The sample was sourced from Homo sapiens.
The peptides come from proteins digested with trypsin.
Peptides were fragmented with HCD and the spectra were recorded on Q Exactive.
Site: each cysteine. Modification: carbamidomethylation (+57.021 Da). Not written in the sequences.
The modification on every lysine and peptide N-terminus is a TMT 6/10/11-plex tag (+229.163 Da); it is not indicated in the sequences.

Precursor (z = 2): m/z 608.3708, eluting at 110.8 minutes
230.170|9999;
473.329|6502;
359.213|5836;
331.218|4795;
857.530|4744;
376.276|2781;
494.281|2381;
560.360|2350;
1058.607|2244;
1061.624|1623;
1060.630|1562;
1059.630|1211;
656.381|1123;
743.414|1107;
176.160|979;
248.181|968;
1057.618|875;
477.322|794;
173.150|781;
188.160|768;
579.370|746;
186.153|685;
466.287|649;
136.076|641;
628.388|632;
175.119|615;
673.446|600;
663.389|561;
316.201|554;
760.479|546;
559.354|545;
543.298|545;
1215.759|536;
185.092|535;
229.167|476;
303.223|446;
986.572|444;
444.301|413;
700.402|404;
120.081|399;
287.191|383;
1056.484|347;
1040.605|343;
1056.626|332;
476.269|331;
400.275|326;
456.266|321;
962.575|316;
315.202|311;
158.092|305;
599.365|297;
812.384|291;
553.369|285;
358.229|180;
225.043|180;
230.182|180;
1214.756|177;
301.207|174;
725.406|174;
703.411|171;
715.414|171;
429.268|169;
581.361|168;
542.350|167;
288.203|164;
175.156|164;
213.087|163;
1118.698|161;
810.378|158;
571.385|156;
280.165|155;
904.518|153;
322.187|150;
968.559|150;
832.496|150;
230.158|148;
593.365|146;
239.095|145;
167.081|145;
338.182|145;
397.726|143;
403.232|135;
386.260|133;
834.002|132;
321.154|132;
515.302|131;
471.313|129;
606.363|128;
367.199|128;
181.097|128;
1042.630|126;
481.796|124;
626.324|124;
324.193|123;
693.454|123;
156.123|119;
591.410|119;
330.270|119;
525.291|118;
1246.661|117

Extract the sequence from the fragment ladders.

Precursor (2+) at m/z 608.3708: neutral mass 1214.727 Da.

y ladder, starting at 19.018 for water plus a proton, read from the C-terminus:
y1 376.276: +357.258 = K(+229.16)
y2 473.329: +97.053 = P
y3 560.360: +87.031 = S
y4 673.446: +113.086 = L/I
y5 760.479: +87.033 = S
y6 857.530: +97.051 = P
Intact peptide (MH+) less the final y ion: 358.20 = E with the terminal +229.16

In the b series, reading runs from the N-terminus and begins at a proton (1.007):
b1 359.213: +358.206 = E with the terminal +229.16
b2 456.266: +97.053 = P
b3 543.298: +87.032 = S
b4 656.381: +113.083 = L/I
b5 743.414: +87.033 = S
Final b -> MH+ less water: 454.31 = a gap that fits K(+229.16) + P (order open)

The spectrum matches EPSLSPK, whose calculated mass is 1214.728 Da. The ladders do not distinguish L from I.

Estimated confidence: 99%
Interpreted peaks:
376.276  y_1
473.329  y_2
560.360  y_3
673.446  y_4
760.479  y_5
857.530  y_6
429.268  y_6(2+)
359.213  b_1
456.266  b_2
543.298  b_3
656.381  b_4
743.414  b_5
542.350  y_3-18
525.291  b_3-18
725.406  b_5-18
331.218  a_1
515.302  a_3
628.388  a_4
715.414  a_5
599.365  p-18(2+)
167.081  PS-18 internal
185.092  PS internal
230.170  intact tag